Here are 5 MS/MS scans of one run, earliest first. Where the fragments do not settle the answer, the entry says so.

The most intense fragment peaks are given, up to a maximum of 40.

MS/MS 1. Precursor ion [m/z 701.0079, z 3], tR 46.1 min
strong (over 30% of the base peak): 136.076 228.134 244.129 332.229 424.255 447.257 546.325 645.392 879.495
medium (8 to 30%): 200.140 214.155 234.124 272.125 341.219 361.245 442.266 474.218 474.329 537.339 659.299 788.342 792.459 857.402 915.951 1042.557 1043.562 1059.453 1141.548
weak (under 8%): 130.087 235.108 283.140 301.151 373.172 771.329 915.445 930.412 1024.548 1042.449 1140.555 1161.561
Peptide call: [Carbamidomethyl]-DVTKEDQGEYSFVVDGKK, 70%
Peaks accounted for: y1-NH3+ = 130.087, Imm-Y = 136.076, int(SF) = 235.108, a2+ = 244.129, b2+ = 272.125, int(DGK) = 301.151, y3+ = 332.229, b3+ = 373.172, y4+ = 447.257, int(TKED) = 474.218, y5+ = 546.325, y6+ = 645.392, y7+ = 792.459, y8+ = 879.495, y16++ = 915.445, y16++ isotope = 915.951, b8+ = 930.412, y9-H2O+ = 1024.548, y9+ = 1042.557, y9+ isotope = 1043.562, b9+ = 1059.453

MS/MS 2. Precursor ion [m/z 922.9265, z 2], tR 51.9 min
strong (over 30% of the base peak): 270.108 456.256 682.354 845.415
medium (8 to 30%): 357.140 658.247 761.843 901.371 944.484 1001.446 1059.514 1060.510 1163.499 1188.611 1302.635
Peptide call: [Carbamidomethyl]-PDSWDKDVYPEPPSR, 75%
Peaks accounted for: b2+ = 270.108, b3+ = 357.140, y4+ = 456.256, b5+ = 658.247, y6+ = 682.354, y7+ = 845.415, b7+ = 901.371, y8+ = 944.484, y9+ = 1059.514, y9+ isotope = 1060.510, b9+ = 1163.499, y11+ = 1302.635

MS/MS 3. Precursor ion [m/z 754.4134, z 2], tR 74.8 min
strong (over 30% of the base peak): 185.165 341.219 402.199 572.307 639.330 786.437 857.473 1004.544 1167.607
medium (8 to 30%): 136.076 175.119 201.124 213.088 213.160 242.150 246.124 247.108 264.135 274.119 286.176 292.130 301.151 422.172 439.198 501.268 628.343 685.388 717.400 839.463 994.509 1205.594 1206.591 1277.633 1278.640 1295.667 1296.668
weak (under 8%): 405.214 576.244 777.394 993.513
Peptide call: VIQYFATIAVTGD[Dehydrated]K, 85%
Peaks accounted for: Imm-Y = 136.076, a2+ = 185.165, int(VT) = 201.124, b2+ = 213.160, int(IQ) = 242.150, int(QY-CO) = 264.135, int(ATI) = 286.176, int(QY) = 292.130, y3+ = 301.151, b3+ = 341.219, y4+ = 402.199, int(IQY) = 405.214, int(QYF) = 439.198, y5+ = 501.268, y6+ = 572.307, y12-H2O++ = 639.330, y7+ = 685.388, y8+ = 786.437, y9-H2O+ = 839.463, y9+ = 857.473, y10+ = 1004.544, y11+ = 1167.607, y12-NH3+ = 1278.640, y12+ = 1295.667, y12+ isotope = 1296.668

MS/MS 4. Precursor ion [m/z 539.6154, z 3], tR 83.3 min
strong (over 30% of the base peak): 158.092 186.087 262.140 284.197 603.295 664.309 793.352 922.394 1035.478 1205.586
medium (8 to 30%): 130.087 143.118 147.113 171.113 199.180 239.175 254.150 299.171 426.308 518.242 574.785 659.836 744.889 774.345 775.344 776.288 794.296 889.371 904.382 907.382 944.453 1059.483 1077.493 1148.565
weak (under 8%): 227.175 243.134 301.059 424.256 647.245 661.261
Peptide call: [Carbamidomethyl]-AGLLGLLEEMRDDK, 90%
Peaks accounted for: y1-NH3+ = 130.087, int(GL-CO) = 143.118, y1+ = 147.113, a2+ = 158.092, int(GL) = 171.113, b2+ = 186.087, int(LL-CO) = 199.180, int(LL) = 227.175, int(LE) = 243.134, y2+ = 262.140, int(GLL) = 284.197, b3+ = 299.171, y8++ = 518.242, y9++ = 574.785, y10++ = 603.295, y11++ = 659.836, y5+ = 664.309, y13++ = 744.889, y6-H2O+ = 775.344, y6+ = 793.352, y7-H2O+ = 904.382, y7+ = 922.394, y8+ = 1035.478, y9+ = 1148.565, y10+ = 1205.586

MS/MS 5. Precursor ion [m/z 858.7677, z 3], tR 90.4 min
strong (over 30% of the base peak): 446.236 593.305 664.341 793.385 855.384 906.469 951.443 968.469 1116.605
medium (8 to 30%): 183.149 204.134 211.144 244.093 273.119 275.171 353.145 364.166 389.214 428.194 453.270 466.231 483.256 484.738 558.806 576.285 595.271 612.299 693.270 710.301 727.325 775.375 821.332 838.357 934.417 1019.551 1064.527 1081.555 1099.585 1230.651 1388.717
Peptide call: not identified

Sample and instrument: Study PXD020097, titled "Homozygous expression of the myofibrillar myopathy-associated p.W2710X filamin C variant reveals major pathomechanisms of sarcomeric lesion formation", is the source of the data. The sample under study is from Mus musculus. Recorded for this sample: material: soleus muscle fiber sarcoplasm, laser-microdissected; extract: tryptic digest. The enzyme used for digestion was trypsin. Which instrument? Q Exactive.